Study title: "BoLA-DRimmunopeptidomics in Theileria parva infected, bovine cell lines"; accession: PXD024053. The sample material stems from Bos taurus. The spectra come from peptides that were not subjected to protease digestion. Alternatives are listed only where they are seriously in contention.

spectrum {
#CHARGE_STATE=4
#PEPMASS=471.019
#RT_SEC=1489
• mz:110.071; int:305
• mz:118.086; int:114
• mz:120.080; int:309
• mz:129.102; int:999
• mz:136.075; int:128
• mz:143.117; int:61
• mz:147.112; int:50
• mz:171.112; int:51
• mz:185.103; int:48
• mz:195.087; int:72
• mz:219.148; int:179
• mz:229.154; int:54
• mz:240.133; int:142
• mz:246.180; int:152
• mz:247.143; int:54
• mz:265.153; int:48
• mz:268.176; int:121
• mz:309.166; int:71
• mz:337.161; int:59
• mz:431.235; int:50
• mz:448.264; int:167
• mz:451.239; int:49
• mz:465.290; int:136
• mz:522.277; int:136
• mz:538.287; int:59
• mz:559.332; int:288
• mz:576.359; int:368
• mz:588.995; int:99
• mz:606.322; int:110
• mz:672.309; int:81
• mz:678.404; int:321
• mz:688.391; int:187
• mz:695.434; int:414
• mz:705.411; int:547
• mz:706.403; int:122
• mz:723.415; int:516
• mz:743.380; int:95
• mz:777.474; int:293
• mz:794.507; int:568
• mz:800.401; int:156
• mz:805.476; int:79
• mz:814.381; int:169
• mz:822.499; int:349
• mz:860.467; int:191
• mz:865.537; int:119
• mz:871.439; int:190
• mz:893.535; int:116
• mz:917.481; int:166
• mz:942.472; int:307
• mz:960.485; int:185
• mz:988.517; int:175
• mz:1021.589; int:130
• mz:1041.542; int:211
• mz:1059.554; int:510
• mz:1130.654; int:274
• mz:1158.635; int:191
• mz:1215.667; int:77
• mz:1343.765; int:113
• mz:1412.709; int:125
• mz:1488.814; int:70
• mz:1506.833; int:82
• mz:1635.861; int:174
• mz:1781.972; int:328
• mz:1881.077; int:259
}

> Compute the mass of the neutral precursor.
Evaluating 4 × (m/z − 1.00728) gives 1880.047 Da.

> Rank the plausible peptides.
KRYKFVAAGHGKYEKV
Est. probability: 0.99
Runners-up: n/a

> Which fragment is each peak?
110.071 = Imm-H | 118.086 = y1 | 120.080 = Imm-F | 136.075 = Imm-Y | 143.117 = int VA-CO | 171.112 = int VA | 195.087 = int GH | 219.148 = int FV-CO | 229.154 = y2-NH3 | 246.180 = y2 | 247.143 = int FV | 268.176 = b2-NH3 | 337.161 = int AAGH | 431.235 = b3-NH3 | 448.264 = b3 | 538.287 = y4 | 559.332 = b4-NH3 | 576.359 = b4 | 705.411 = b5-H2O | 706.403 = b5-NH3 | 805.476 = b6-NH3 | 822.499 = b6 | 860.467 = y7 | 865.537 = a7 | 893.535 = b7 | 917.481 = y8 | 988.517 = y9 | 1021.589 = b9 | 1041.542 = y10-H2O | 1059.554 = y10 | 1130.654 = a10 | 1158.635 = b10 | 1215.667 = b11 | 1343.765 = b12 | 1488.814 = b13-H2O | 1506.833 = b13 | 1635.861 = b14

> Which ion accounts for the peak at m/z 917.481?
The ion y8 accounts for m/z 917.481: the last 8 residues (GHGKYEKV), charge 1+.

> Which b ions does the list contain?
b3, b4, b6, b7, b9, b10, b11, b12, b13 and b14.